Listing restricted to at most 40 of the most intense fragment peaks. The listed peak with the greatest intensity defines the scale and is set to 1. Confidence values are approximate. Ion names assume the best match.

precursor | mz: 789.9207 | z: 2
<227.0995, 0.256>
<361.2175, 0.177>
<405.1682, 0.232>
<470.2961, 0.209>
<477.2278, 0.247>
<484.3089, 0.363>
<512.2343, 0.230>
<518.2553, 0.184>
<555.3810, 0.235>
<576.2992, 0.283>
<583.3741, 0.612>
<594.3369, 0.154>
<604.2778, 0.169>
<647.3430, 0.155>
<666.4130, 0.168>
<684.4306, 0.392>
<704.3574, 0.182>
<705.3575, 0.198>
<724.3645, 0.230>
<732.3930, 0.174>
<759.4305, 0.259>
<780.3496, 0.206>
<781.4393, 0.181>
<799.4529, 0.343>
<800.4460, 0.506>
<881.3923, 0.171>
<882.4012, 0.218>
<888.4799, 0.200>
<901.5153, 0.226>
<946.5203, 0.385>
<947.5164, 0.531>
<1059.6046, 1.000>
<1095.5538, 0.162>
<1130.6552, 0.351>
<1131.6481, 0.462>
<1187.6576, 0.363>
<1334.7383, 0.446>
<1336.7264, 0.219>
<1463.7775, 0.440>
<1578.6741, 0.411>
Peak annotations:
1095.5538: y10
484.3089: b4
583.3741: b5
684.4306: b6
799.4529: b7
946.5203: b8
1059.6046: b9
1130.6552: b10
1187.6576: b11
594.3369: b11^2+
1334.7383: b12
1463.7775: b13
732.3930: b13^2+
227.0995: y2-H2O
724.3645: y13-H2O^2+
666.4130: b6-H2O
781.4393: b7-H2O
470.2961: internal KEIV
Candidate: LKEIVTN[+0.9840]FLAGFEP (confidence 99%)
Error: -4.6 ppm
Source protein: ATP synthase F(1) complex subunit alpha, mitochondrial (Atp5f1a, Q03265)
Taxon: Mus musculus
Stretches of unproven order: L1-I4

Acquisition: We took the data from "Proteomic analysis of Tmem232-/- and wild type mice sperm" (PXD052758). The sample analysed here came from Mus musculus. Experimental condition: material: sperm from caudal epididymis; time: 8 weeks old; multiplexed genotypes: Tmem232 knockout and wild type. The digesting enzyme was trypsin. Recorded on timsTOF Pro. The software merged each recognised isotope cluster into one peak at charge 1.